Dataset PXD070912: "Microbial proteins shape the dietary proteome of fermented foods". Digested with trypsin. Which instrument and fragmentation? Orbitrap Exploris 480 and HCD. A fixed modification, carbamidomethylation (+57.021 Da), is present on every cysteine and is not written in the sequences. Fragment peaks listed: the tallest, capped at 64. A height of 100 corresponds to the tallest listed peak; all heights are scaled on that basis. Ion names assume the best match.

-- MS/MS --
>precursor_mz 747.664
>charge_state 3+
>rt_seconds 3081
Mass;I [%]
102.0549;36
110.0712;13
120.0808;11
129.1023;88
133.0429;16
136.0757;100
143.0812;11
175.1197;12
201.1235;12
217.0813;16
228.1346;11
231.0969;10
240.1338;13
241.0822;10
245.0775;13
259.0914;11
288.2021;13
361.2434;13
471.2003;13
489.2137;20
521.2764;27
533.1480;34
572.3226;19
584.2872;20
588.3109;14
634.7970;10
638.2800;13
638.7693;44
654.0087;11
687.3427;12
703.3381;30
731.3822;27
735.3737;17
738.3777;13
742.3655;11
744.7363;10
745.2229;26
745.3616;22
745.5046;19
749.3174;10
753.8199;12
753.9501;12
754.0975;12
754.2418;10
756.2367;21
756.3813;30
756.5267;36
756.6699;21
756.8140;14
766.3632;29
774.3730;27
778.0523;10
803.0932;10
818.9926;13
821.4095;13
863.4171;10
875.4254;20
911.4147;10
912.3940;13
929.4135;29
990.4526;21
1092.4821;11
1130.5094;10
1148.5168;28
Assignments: 175.1197 [y1] | 588.3109 [y6] | 703.3381 [y7] | 774.3730 [y8] | 875.4254 [y9] | 990.4526 [y10] | 1148.5168 [y12] | 929.4135 [b9] | 1092.4821 [b10] | 1130.5094 [y12-H2O] | 749.3174 [b8-NH3] | 912.3940 [b9-NH3] | 228.1346 [internal GGL] | 110.0712 [immonium H] | 136.0757 [immonium Y]
Peptide call: QHGN(deam)TGGLYYGTDTADTGTGPR selected as M+1
Certainty: high
Modifications: deamidation on N4
Molecular formula: C93H138N28O37
Calculated monoisotopic mass: 2238.9778 Da
Backbone bonds with an ion: 8 of 21
Order taken from the database: Q1-Y9, G11-T12, T17-P21